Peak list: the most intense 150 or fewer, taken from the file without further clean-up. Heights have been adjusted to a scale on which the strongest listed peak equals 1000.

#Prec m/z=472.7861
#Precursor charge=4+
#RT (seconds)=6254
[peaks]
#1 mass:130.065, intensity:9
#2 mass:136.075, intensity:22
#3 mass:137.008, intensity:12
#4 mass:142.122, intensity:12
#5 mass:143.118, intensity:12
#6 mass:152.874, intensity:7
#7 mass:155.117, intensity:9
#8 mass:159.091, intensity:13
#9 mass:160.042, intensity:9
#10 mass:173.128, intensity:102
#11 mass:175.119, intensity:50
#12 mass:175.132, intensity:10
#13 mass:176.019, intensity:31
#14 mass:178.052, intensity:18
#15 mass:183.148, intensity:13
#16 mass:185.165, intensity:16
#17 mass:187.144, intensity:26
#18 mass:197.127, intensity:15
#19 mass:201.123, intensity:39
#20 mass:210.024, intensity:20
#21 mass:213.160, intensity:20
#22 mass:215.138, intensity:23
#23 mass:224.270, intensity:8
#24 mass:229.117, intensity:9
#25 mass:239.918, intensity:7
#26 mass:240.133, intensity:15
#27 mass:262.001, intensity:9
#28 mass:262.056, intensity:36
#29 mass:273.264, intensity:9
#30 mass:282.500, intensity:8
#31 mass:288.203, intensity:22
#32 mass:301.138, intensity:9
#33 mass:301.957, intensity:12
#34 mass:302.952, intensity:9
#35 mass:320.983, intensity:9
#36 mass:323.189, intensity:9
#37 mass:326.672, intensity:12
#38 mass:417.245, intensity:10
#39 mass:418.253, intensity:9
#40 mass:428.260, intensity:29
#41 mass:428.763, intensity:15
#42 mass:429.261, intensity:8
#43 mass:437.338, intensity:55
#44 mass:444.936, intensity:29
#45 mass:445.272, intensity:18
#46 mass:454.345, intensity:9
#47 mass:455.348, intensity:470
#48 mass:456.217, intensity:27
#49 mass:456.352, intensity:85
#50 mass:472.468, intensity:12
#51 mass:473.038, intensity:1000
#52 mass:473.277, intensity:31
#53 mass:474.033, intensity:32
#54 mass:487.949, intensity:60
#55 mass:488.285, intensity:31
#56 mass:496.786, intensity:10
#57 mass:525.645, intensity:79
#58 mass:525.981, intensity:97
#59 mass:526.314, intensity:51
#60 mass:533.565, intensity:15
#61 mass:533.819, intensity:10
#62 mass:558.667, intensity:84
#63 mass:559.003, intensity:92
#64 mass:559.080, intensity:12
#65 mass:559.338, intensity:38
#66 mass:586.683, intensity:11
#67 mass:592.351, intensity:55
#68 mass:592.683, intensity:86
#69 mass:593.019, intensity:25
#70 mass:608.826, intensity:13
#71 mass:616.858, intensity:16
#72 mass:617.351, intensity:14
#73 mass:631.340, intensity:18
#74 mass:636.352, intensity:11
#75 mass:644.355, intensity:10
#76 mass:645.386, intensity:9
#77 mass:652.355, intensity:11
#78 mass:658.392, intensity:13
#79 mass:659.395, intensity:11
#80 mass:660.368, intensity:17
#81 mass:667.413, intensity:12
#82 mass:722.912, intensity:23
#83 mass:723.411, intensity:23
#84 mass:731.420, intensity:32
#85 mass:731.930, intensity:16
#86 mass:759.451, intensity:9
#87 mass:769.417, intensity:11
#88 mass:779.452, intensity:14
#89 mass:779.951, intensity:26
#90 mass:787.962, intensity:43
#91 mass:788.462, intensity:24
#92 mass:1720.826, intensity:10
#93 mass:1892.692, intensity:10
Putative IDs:
#1 ITVLEALRHPIQVSRR (confident)
Molecular formula: C83H146N28O22
Precursor mass error: -0.7 ppm
Intensity explained: 30%
Cleavages seen: 10 of 15
Neutral mass: 1887.115 Da
What each peak is:
* 175.12 = y_1
* 187.14 = a_2
* 197.13 = b_2-H2O
* 215.14 = b_2
* 323.19 = y_5²⁺
* 428.26 = y_7²⁺
* 428.76 = y_7²⁺ isotope
* 429.26 = y_7²⁺ 2nd isotope
* 444.94 = y_11³⁺
* 445.27 = y_11³⁺ isotope
* 487.95 = y_12³⁺
* 488.29 = y_12³⁺ isotope
* 496.79 = y_8²⁺
* 525.65 = y_13³⁺
* 525.98 = y_13³⁺ isotope
* 526.31 = y_13³⁺ 2nd isotope
* 558.67 = y_14³⁺
* 559.00 = y_14³⁺ isotope
* 559.34 = y_14³⁺ 2nd isotope
* 592.35 = y_15³⁺
* 592.68 = y_15³⁺ isotope
* 593.02 = y_15³⁺ 2nd isotope
* 658.39 = y_11-NH3²⁺
* 722.91 = y_12-NH3²⁺
* 723.41 = y_12-NH3²⁺ isotope
* 731.42 = y_12²⁺
* 779.45 = b_14²⁺
* 787.96 = y_13²⁺
* 788.46 = y_13²⁺ isotope

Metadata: The study's record names Homo sapiens and Mus musculus. The protease used was trypsin. MS/MS acquired on Q Exactive.